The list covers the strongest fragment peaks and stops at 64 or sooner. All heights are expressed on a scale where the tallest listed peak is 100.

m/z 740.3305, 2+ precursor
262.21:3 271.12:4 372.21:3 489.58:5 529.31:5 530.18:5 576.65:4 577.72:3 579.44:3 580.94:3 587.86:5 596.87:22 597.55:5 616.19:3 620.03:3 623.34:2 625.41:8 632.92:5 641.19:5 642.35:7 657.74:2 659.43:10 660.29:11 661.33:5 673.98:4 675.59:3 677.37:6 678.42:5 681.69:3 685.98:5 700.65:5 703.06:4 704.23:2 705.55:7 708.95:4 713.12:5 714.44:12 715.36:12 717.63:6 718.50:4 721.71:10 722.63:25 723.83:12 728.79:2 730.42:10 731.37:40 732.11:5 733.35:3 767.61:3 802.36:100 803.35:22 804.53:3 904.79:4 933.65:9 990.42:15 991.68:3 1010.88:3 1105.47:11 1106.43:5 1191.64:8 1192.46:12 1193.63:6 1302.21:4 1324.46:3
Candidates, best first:
* WTSN(+0.98)GMPESTVNR, 99%
Modified residues: deamidation on N4; Molecular formula: C61H94N18O23S; Monoisotopic mass: 1478.6460 Da; Precursor mass error: +0.3 ppm; Matched intensity: 51%; Bonds covered: 7 of 12; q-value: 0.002; Protein match: Glyoxal oxidase (M408DRAFT_247392, A0A0C2X3N1); Location: 408-420; Measured neutral mass: 1478.646 Da
Peak annotations:
529.31  b5-H2O
596.87  y11++
660.29  b6-H2O
705.55  y6
731.37  precursor-H2O++
802.36  y7
803.35  y7 M+1
933.65  y8
990.42  y9
1105.47  y10
1106.43  y10 M+1
1191.64  b11
1192.46  y11
1193.63  y11 M+1

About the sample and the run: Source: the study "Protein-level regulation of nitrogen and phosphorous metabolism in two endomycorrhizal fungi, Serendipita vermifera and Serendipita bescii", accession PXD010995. This one is from Serendipita vermifera MAFF 305830. Sample conditions: method: 2D LC-MS/MS, LTQ Orbitrap. Proteins were subjected to digestion with trypsin. The fragment scans are low resolution (about ±0.5 m/z).